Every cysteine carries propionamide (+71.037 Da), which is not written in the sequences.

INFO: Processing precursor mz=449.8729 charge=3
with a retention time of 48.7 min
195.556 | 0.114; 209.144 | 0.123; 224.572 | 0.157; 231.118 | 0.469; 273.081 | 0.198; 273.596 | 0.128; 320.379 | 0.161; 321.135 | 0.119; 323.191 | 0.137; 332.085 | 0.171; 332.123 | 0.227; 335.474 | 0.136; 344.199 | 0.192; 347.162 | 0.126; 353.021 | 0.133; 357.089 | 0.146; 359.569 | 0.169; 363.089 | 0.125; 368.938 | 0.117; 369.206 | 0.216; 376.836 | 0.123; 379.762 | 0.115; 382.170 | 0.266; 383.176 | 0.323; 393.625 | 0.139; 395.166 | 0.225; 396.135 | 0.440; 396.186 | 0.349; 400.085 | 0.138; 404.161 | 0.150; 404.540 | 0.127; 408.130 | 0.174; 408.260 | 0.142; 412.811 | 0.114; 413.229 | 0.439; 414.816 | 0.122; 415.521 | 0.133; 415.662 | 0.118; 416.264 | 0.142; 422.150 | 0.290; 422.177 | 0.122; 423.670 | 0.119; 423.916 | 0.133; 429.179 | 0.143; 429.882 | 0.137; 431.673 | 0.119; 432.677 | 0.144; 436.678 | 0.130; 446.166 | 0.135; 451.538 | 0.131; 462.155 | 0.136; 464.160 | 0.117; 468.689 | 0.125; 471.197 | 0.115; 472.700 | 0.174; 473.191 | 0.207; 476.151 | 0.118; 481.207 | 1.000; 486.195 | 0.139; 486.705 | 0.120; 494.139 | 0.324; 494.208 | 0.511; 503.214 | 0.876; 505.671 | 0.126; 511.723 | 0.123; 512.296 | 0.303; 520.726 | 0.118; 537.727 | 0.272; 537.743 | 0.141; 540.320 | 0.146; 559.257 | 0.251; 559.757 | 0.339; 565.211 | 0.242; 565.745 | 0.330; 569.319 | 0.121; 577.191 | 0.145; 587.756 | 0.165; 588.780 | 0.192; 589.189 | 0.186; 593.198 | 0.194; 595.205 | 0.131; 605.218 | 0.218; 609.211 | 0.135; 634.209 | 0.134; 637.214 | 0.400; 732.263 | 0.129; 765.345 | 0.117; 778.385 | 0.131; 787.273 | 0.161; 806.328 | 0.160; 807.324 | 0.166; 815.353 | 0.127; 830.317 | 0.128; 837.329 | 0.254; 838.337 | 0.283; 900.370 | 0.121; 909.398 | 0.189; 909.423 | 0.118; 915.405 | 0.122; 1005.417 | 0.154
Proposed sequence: unknown
Measured neutral mass: 1346.597 Da

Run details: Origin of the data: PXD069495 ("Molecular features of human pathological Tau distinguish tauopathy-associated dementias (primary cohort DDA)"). Sample origin: Homo sapiens. Conditions of this sample: material: cerebral cortex; clinical group: chronic traumatic encephalopathy; extract: sarkosyl-insoluble fraction. The sample was digested using trypsin. MS/MS acquired on timsTOF Pro.